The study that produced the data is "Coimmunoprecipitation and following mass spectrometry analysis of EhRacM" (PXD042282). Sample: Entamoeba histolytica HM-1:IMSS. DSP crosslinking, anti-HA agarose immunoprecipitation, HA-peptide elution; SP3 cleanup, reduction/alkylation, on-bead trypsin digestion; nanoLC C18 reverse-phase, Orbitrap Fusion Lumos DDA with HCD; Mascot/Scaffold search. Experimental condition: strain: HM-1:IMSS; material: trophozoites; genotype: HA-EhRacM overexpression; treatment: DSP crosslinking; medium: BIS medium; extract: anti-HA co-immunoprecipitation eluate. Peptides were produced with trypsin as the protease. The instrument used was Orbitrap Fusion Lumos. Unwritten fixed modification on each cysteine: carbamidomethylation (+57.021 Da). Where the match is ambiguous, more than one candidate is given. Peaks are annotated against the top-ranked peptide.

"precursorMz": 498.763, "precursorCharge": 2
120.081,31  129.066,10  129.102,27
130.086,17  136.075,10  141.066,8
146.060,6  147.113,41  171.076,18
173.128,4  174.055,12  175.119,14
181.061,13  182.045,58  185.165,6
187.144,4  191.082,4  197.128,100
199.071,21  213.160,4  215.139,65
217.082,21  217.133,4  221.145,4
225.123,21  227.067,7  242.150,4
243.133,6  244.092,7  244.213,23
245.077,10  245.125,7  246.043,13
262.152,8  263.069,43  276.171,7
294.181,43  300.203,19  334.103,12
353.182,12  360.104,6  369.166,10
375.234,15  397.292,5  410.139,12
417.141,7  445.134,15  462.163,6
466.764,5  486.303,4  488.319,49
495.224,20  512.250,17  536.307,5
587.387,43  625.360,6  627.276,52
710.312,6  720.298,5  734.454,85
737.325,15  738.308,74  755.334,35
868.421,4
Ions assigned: [(175.119, "y1"), (262.152, "y2"), (375.234, "y3"), (488.319, "y4"), (587.387, "y5"), (734.454, "y6"), (263.069, "b2"), (410.139, "b3"), (245.125, "y2-NH3"), (199.071, "b2-CH4SO"), (466.764, "p-CH4SO++"), (120.081, "Imm-F")]
Proposed sequence: DM[+15.9949]FVLLSR [99%]
PTMs: oxidation on M2
Intensity explained: 27%
Bond coverage: 6 of 7
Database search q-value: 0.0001
Protein: Ral GTPase-activating protein subunit alpha/beta N-terminal domain-containing protein (EHI_170170, C4M1D9)
Organism: Entamoeba histolytica
Precursor neutral mass: 995.511 Da
Stretches of unproven order: D1-M2